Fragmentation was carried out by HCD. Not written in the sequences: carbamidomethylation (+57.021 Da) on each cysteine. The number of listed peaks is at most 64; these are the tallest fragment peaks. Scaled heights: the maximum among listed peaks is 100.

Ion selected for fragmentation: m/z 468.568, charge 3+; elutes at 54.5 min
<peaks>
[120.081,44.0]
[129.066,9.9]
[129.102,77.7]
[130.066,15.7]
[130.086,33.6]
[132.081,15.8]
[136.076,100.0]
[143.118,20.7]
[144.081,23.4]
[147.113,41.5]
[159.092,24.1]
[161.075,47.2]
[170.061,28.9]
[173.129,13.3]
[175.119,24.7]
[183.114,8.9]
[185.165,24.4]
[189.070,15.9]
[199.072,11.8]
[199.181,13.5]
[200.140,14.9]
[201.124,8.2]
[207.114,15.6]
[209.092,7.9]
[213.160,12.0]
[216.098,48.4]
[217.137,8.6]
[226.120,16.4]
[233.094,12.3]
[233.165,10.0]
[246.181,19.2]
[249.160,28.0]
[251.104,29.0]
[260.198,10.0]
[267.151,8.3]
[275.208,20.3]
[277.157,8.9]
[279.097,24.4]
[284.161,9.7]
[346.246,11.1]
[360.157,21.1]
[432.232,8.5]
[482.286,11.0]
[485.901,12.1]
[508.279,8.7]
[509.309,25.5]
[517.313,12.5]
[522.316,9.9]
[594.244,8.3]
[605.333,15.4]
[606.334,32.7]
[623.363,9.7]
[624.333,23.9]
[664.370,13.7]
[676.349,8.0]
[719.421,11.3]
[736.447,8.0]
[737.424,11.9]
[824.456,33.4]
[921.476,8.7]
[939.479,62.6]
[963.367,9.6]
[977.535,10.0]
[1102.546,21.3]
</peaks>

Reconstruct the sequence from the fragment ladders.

From precursor m/z 468.568 and charge 3+, the neutral mass comes to 1402.682 Da.

The y series is read from the C-terminus and starts from water plus a proton (19.018):
y1 147.113: +128.095 = K
y2 275.208: +128.095 = K
y3 346.246: +71.038 = A
y4 509.309: +163.063 = Y
y5 624.333: +115.024 = D
y6 737.424: +113.091 = L/I
y7 824.456: +87.032 = S
y8 939.479: +115.023 = D
y9 1102.546: +163.067 = Y
The whole peptide (MH+) lies 301.14 above the last y ion, matching residues not identified by this step

These singly charged ions give only part of the sequence: [301.14 Da]YDSLDYAKK. L is written for L/I.

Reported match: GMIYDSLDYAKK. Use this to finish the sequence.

The gap of 301.14 is GMI, calculated 301.146.
Calculated mass 1402.680 Da; observed 1402.682 Da.

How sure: secure
Ions assigned:
129.102 → y(1)-18
130.086 → y(1)-17
136.076 → immonium Y
147.113 → y(1)
161.075 → a(2)
189.070 → b(2)
275.208 → y(2)
346.246 → y(3)
509.309 → y(4)
624.333 → y(5)
737.424 → y(6)
824.456 → y(7)
921.476 → y(8)-18
939.479 → y(8)
1102.546 → y(9)